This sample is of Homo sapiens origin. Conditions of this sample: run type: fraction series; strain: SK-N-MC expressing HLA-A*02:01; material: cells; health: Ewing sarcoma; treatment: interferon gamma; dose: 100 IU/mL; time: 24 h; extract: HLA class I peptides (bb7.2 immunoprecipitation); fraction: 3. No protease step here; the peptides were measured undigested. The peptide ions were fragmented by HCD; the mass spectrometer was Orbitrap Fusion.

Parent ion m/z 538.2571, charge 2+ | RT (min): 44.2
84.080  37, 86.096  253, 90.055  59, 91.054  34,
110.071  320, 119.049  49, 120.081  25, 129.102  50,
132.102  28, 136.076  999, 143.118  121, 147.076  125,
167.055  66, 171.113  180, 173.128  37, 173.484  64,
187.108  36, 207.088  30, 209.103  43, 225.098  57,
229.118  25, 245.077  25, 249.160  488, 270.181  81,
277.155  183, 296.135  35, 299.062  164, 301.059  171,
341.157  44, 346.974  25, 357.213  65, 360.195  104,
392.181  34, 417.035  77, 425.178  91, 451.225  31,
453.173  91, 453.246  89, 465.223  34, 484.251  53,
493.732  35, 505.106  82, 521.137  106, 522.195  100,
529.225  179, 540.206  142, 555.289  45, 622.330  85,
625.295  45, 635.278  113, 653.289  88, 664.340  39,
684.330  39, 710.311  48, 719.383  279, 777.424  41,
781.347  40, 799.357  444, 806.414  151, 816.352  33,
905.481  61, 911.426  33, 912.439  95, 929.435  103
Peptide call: YLDEAHSIGA
Posterior probability: 60%
Other candidates: YIDEAHSIGA (confidence 40%)
The I/L forms fit the peaks equally well.
Neutral mass: 1074.500 Da
Matched peaks for the leading candidate:
84.080  37 "?", 86.096  253 "imm(L/I)", 90.055  59 "y1", 91.054  34 "?",
110.071  320 "imm(H)", 119.049  49 "?", 120.081  25 "?", 129.102  50 "?",
132.102  28 "?", 136.076  999 "imm(Y)", 143.118  121 "?", 147.076  125 "y2",
167.055  66 "?", 171.113  180 "?", 173.128  37 "?", 173.484  64 "?",
187.108  36 "?", 207.088  30 "HS-H2O internal", 209.103  43 "AH internal", 225.098  57 "HS internal",
229.118  25 "LD internal", 245.077  25 "DE internal", 249.160  488 "a2", 270.181  81 "?",
277.155  183 "b2", 296.135  35 "AHS internal", 299.062  164 "?", 301.059  171 "?",
341.157  44 "?", 346.974  25 "?", 357.213  65 "?", 360.195  104 "?",
392.181  34 "b3", 417.035  77 "?", 425.178  91 "EAHS internal", 451.225  31 "?",
453.173  91 "DEAH internal", 453.246  89 "?", 465.223  34 "b8^2", 484.251  53 "y5",
493.732  35 "b9^2", 505.106  82 "?", 521.137  106 "?", 522.195  100 "?",
529.225  179 "?", 540.206  142 "?", 555.289  45 "y6", 622.330  85 "?",
625.295  45 "?", 635.278  113 "?", 653.289  88 "?", 664.340  39 "?",
684.330  39 "y7", 710.311  48 "?", 719.383  279 "?", 777.424  41 "?",
781.347  40 "y8-H2O", 799.357  444 "y8", 806.414  151 "?", 816.352  33 "b7",
905.481  61 "?", 911.426  33 "b8-H2O", 912.439  95 "y9", 929.435  103 "b8"
Likely also present: AVVSPPALHNA, 2+, precursor 538.30. Ions: b2 171.11, b3 270.18, y3 341.16, b4 357.21, y6 622.33, y7 719.38, y8 806.41, y9 905.48